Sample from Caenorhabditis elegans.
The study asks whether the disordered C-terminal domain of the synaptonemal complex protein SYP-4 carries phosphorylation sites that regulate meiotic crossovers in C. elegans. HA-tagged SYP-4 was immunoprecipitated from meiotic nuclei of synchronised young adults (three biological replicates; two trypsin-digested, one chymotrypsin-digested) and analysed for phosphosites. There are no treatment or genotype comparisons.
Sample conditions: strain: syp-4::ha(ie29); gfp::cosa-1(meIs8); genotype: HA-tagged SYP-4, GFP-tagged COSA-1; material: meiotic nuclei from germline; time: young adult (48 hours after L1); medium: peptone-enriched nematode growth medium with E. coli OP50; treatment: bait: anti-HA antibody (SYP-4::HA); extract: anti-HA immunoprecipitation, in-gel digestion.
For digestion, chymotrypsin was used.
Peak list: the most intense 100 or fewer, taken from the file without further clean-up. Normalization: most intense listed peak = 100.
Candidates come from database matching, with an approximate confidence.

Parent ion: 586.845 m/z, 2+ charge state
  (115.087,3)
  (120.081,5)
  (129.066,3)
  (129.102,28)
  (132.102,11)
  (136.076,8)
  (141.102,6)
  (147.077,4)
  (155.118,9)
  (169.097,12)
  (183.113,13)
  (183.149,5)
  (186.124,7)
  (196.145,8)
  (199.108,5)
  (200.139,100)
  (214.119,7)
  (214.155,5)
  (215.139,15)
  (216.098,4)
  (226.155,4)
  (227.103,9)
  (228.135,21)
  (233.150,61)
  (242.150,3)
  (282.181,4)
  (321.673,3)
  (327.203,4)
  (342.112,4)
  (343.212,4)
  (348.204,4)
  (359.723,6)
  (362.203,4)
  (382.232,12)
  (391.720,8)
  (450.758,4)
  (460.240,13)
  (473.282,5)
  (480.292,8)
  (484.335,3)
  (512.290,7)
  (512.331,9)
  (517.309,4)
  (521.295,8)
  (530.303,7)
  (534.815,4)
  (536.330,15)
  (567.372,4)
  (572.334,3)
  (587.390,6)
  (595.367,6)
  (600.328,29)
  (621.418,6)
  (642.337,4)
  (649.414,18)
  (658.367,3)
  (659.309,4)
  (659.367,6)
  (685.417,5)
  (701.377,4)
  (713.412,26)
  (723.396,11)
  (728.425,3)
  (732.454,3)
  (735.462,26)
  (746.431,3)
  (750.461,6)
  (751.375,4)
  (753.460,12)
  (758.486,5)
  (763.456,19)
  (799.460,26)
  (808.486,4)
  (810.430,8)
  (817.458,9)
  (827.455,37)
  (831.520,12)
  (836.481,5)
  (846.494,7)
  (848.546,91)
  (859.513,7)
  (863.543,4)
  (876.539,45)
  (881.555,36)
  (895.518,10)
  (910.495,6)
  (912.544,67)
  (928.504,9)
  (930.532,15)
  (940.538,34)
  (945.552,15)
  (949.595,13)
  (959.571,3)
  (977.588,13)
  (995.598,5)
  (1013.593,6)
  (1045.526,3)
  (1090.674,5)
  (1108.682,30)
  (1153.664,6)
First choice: NIKRM[Oxidation]PAITL
Confidence: 0.99
Mods: oxidation on M5
Chemical formula: C51H93N15O14S
Source protein: Nicalin (nra-2, A5JYX8)
Protein positions: 377-386
Precursor neutral mass: 1171.675 Da
What each peak is:
m/z 132.102: y(1)
m/z 233.150: y(2)
m/z 817.458: y(7)
m/z 945.552: y(8)
m/z 473.282: y(8)^2
m/z 228.135: b(2)
m/z 512.331: b(4)
m/z 659.367: b(5)
m/z 827.455: b(7)
m/z 940.538: b(8)
m/z 521.295: b(9)^2
m/z 215.139: y(2)-H2O
m/z 753.460: y(7)-CH4SO
m/z 881.555: y(8)-CH4SO
m/z 595.367: b(5)-CH4SO
m/z 642.337: b(5)-NH3
m/z 321.673: b(5)-NH3^2
m/z 763.456: b(7)-CH4SO
m/z 810.430: b(7)-NH3
m/z 876.539: b(8)-CH4SO
m/z 977.588: b(9)-CH4SO
m/z 512.290: b(9)-H2O^2
m/z 200.139: a(2)
m/z 484.335: a(4)
m/z 799.460: a(7)
m/z 912.544: a(8)
m/z 282.181: PAI internal